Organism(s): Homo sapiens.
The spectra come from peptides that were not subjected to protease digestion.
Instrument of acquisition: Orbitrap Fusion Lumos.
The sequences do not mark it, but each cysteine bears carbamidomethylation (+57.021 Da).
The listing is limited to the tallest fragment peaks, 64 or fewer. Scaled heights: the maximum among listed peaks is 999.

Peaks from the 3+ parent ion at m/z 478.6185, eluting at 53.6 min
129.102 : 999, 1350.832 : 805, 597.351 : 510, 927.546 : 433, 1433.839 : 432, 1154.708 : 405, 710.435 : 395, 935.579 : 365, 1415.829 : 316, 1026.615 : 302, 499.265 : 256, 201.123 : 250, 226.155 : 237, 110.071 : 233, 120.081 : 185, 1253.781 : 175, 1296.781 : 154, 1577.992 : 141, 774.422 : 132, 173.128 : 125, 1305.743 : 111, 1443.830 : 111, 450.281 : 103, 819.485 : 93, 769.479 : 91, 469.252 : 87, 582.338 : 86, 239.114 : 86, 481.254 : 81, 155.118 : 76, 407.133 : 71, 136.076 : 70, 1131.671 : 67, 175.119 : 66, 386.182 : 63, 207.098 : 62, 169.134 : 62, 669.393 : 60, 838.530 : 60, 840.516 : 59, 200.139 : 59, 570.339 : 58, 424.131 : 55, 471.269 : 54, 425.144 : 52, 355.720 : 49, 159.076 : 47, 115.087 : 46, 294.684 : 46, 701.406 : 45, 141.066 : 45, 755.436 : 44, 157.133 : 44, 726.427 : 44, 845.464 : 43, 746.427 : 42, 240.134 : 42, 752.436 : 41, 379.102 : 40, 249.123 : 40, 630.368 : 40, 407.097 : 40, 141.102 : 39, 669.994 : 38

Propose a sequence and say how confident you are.
HTFLPKIFFRK (very strong)

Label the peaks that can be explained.
129.10 is y1-H2O; 597.35 is y4; 1433.84 is p; 710.44 is y5; 935.58 is y7; 499.27 is b4; 110.07 is Imm-H; 120.08 is Imm-F; 1296.78 is y10; 450.28 is y3; 819.49 is b7-H2O; 239.11 is b2; 481.25 is b4-H2O; 386.18 is b3; 838.53 is y6; 471.27 is a4; 355.72 is y5^2

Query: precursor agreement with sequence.
Theoretical m/z = 478.6187, thus error = -0.5 ppm.

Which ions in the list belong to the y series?
y3, y4, y5, y6, y7 and y10.

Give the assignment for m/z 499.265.
The peak at m/z 499.265 is b4: the first 4 residues (HTFL), charge 1+.